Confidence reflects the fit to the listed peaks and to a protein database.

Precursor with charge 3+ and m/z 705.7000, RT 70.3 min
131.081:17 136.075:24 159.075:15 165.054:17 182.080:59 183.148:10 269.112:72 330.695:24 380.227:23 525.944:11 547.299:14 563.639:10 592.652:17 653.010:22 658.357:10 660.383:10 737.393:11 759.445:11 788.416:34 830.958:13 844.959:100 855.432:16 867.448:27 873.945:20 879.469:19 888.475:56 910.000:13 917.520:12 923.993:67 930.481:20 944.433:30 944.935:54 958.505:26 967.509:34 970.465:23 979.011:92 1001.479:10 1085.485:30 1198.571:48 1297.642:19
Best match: ASPLAQHLVLDDGRPYISY, probability 0.99
PTMs: none
Calculated monoisotopic mass: 2114.0797 Da
Explained intensity: 60%
Annotated peaks: 131.08 -> a2, 136.08 -> immonium Y, 159.08 -> b2, 182.08 -> y1, 269.11 -> y2, 547.30 -> internal PLAQH, 653.01 -> y17 3+, 660.38 -> internal PLAQHL, 737.39 -> b14 2+, 855.43 -> y7, 867.45 -> b16 2+, 873.95 -> y15 2+, 917.52 -> b9, 923.99 -> b17 2+, 930.48 -> y16 2+, 958.51 -> b18-H2O 2+, 967.51 -> b18 2+, 970.47 -> y8, 979.01 -> y17 2+, 1085.49 -> y9, 1198.57 -> y10, 1297.64 -> y11

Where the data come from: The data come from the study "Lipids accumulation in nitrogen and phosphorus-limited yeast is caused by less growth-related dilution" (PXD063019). Species in the dataset: Yarrowia lipolytica and Rhodotorula toruloides. The sample: strain: IFO0880; material: cells; method: label-free data-dependent acquisition, Orbitrap Fusion Lumos. Peptides were generated by digestion with trypsin. MS2 fragmentation method: HCD.